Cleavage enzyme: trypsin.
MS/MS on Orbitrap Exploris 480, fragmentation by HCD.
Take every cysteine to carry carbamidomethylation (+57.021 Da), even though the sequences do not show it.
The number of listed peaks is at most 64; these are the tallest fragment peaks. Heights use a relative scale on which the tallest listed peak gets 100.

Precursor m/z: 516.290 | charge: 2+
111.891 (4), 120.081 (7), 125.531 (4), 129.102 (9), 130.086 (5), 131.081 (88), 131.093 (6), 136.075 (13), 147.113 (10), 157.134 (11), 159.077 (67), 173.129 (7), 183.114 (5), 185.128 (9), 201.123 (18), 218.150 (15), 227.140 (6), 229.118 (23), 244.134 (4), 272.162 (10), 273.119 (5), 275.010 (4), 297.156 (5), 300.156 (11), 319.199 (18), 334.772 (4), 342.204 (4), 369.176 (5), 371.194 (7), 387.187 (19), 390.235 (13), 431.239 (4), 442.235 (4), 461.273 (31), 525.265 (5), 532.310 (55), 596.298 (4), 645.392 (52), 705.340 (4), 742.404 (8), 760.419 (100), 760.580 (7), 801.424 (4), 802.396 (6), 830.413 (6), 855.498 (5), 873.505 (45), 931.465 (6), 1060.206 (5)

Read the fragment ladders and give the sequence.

A neutral mass of 1030.565 Da follows from the precursor at m/z 516.290 with charge 2+.

y series | from C-terminus | start H2O + H+ (19.018):
y1 147.113: +128.095 = K
y2 218.150: +71.037 = A
y3 319.199: +101.049 = T
y4 390.235: +71.036 = A
y5 461.273: +71.038 = A
y6 532.310: +71.037 = A
y7 645.392: +113.082 = L/I
y8 760.419: +115.027 = D
y9 873.505: +113.086 = L/I
MH+ - last y ion: 158.07 = maybe A + S, or G + T; order not shown

Starting from a proton (1.007), the b series reads from the N-terminus:
b2 159.077: +158.070 = maybe A + S, or G + T; order not shown
b3 272.162: +113.085 = L/I
b4 387.187: +115.025 = D

Reading, N- to C-terminus: [gap 158.070]LDLAAATAK (unresolved stretches are given as masses). Mass does not tell L from I, so L stands for either.

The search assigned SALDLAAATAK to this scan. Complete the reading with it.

158.070: SA, 158.069 by calculation
Total: 1030.566 Da calculated, 1030.565 Da from the precursor.

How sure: almost certain
Labelled peaks: 129.10 (y_1-H2O), 130.09 (y_1-NH3), 131.08 (a_2), 147.11 (y_1), 157.13 (AL-CO internal), 159.08 (b_2), 185.13 (AL internal), 201.12 (y_2-NH3), 218.15 (y_2), 229.12 (LD internal), 272.16 (b_3), 300.16 (ALD internal), 319.20 (y_3), 342.20 (LDL internal), 369.18 (b_4-H2O), 371.19 (DLAA internal), 387.19 (b_4), 390.24 (y_4), 461.27 (y_5), 532.31 (y_6), 645.39 (y_7), 742.40 (y_8-H2O), 760.42 (y_8), 855.50 (y_9-H2O), 873.51 (y_9)